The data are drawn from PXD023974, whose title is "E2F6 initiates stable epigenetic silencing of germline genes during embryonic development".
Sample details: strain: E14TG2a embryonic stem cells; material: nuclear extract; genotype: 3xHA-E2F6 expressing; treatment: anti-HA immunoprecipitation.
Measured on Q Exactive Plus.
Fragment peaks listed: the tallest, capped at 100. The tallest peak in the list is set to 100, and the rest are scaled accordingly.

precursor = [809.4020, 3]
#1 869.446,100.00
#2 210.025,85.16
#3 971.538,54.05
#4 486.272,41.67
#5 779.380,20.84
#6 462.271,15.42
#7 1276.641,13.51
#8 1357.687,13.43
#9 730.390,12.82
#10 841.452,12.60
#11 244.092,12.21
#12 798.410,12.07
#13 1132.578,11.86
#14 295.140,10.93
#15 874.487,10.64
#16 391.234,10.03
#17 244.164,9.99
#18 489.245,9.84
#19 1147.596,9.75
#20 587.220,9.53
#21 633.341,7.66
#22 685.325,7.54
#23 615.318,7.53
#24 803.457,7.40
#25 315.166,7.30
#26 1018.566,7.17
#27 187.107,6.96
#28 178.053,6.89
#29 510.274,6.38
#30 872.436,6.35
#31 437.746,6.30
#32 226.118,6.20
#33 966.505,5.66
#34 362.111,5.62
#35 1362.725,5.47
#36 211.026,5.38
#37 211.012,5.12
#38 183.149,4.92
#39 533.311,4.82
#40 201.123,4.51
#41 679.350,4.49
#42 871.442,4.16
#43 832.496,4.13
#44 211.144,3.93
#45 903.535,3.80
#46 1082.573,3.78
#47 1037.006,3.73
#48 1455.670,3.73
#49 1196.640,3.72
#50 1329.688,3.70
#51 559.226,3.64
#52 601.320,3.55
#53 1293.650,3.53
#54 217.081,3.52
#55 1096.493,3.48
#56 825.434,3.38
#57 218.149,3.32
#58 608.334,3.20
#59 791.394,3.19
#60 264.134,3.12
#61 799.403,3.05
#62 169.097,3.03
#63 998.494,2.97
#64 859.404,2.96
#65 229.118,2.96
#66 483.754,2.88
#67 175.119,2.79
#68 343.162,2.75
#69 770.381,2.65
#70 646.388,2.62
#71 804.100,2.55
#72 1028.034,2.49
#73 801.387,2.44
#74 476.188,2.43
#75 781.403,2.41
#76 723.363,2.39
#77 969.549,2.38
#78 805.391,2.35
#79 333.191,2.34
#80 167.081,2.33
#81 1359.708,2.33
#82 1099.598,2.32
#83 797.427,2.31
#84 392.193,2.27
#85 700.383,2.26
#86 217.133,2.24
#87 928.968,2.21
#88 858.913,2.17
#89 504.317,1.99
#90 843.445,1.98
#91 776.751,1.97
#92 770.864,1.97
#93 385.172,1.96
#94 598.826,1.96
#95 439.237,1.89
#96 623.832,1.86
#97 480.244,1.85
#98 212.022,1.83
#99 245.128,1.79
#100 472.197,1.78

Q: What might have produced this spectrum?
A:
1. VQDRADLAPPS[+79.9663]PQPPMLAPFAK: 99%

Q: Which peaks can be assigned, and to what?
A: int AP at 169.097; y2-17 at 201.123; int ML-28 at 217.133; y2 at 218.149; int PQ at 226.118; int DL at 229.118; int QD at 244.092; int ML at 245.128; a3 at 315.166; b3 at 343.162; int PPS[+79.9663] at 362.111; y8^2 at 437.746; int PPML at 439.237; y4 at 462.271; b9^2 at 483.754; y9^2 at 486.272; int PPMLA at 510.274; y5 at 533.311; int PPS[+79.9663]PQ at 587.220; y11^2 at 598.826; b12-98^2 at 615.318; y12-98^2 at 633.341; y6 at 646.388; b13-98^2 at 679.350; b6 at 685.325; y14-98^2 at 730.390; y14-18^2 at 770.381; y14-17^2 at 770.864; parent-98^3 at 776.751; y14^2 at 779.380; b7 at 798.410; b7 13C at 799.403; a8 at 841.452; b8 at 869.446; y16^2 at 871.442; y8 at 874.487; b9 at 966.505; y9 at 971.538; y10-17 at 1082.573; y10 at 1099.598; b11-98 at 1132.578; y11 at 1196.640; b13-98 at 1357.687; y13-98 at 1362.725; b13 at 1455.670

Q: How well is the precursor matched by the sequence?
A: theoretical_mz=809.4028; error=-1.0 ppm.

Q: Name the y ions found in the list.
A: y2, y4, y5, y6, y8, y9, y10, y11, y14 and y16.

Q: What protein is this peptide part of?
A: Transcription initiation factor TFIID subunit 3 (Taf3, Q5HZG4), residues 233 to 254.